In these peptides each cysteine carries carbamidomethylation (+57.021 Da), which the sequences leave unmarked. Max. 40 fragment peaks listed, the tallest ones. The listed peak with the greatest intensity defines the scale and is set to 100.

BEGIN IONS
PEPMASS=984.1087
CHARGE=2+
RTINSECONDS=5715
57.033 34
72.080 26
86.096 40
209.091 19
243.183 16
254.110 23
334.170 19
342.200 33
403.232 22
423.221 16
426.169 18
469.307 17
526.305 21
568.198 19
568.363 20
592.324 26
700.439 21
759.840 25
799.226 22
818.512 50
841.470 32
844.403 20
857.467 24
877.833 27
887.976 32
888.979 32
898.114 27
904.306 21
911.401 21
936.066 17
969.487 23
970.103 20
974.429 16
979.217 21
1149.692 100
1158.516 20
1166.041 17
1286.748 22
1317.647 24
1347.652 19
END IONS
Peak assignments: y11 at 1149.692, y12 +H at 1286.748, b3 +LVE at 342.200, b5 +LL at 568.363, b7 +LH at 818.512, imm. V at 72.080, imm. L/I at 86.096
Peptide call: LVELLLHPSPSVLIPALR
Assignment confidence: 60%
Not ruled out: something unlisted (confidence 40%)
Observed mass: 1966.203 Da

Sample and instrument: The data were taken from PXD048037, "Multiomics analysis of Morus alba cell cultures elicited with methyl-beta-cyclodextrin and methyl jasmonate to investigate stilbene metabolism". Material from Morus alba was analysed. Experimental condition: material: suspension culture cells; extract: total protein, phenol extraction, tryptic digest. The proteins had been digested by trypsin. Run on 6550 iFunnel Q-TOF LC/MS, fragmented with CID.